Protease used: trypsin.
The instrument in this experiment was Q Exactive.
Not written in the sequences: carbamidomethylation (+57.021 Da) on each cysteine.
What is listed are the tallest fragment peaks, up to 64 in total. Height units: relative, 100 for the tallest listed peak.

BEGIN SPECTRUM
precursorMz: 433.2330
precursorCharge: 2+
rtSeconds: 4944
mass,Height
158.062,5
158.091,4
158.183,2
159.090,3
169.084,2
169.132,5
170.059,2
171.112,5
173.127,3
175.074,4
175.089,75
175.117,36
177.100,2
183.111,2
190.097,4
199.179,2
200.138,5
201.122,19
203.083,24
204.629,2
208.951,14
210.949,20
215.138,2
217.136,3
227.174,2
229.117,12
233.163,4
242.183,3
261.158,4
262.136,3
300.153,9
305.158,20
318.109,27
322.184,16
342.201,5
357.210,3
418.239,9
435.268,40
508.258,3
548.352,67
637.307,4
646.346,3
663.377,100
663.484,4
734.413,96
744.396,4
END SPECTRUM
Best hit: MADILFR
Confidence: 0.99
Intensity explained: 84% | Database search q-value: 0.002 | Precursor neutral mass: 864.451 Da | Order not fixed by the main ion series: none
Peaks accounted for: 158.091: y1-17; 175.089: a2; 175.117: y1; 199.179: internal IL-28; 201.122: internal DI-28; 203.083: b2; 227.174: internal IL; 229.117: internal DI; 233.163: internal LF-28; 261.158: internal LF; 300.153: internal ADI; 305.158: y2-17; 318.109: b3; 322.184: y2; 342.201: internal DIL; 418.239: y3-17; 435.268: y3; 548.352: y4; 646.346: y5-17; 663.377: y5; 734.413: y6